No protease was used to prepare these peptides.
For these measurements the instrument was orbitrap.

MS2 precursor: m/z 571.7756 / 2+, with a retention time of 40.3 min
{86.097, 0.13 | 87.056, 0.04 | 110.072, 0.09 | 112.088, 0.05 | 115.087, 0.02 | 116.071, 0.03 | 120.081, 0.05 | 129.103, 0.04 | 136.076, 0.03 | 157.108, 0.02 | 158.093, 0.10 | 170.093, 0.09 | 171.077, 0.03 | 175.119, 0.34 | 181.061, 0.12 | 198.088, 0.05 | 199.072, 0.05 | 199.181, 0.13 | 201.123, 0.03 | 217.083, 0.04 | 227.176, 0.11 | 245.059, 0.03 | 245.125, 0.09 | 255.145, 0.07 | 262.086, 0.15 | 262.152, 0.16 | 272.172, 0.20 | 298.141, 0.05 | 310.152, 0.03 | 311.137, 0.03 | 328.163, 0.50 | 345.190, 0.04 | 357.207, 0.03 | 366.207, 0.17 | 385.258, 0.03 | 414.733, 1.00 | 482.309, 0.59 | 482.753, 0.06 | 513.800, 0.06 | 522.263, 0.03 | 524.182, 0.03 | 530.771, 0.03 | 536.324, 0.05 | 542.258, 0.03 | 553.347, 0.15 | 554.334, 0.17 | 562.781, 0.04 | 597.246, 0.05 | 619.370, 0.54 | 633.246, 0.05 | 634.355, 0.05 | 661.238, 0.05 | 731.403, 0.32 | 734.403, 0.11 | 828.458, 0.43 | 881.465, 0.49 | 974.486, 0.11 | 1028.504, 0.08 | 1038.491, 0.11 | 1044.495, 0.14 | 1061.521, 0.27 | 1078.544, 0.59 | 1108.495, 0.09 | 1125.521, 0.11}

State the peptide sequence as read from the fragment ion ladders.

The neutral mass calculated from the precursor m/z 571.7756 and charge 2+ is 1141.537 Da.

y-ion ladder, read starting at the C-terminus, from H2O plus a proton (19.018):
y1 175.119: +156.101 = R
y2 272.172: +97.053 = P
y3 385.258: +113.086 = L/I
y4 482.309: +97.051 = P
y5 619.370: +137.061 = H
y6 734.403: +115.033 = D
y7 881.465: +147.062 = F
y8 1028.504: +147.039 = M(+15.99)
The last y ion falls 114.04 short of MH+, which corresponds to N

Reading the b ions from the N-terminus, with a proton (1.007) as the start:
b2 262.086: +261.079 = possibly M(+15.99) + N (order not shown)
b4 524.182: +262.096 = possibly D + F, or M + M (order not shown)
b5 661.238: +137.056 = H

For the matched peptide, NM(ox)FDHPIPR, the calculated mass is 1141.534 Da. The mass differences alone cannot distinguish L from I.

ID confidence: confident
Fragment annotation:
175.119 → y1
272.172 → y2
385.258 → y3
482.309 → y4
619.370 → y5
734.403 → y6
881.465 → y7
1028.504 → y8
262.086 → b2
524.182 → b4
661.238 → b5
157.108 → y1-H2O
158.093 → y1-NH3
255.145 → y2-NH3
198.088 → b2-CH4SO
245.059 → b2-NH3
597.246 → b5-CH4SO
87.056 → a1
633.246 → a5
86.097 → immonium L/I
110.072 → immonium H
112.088 → immonium R-NH3
120.081 → immonium F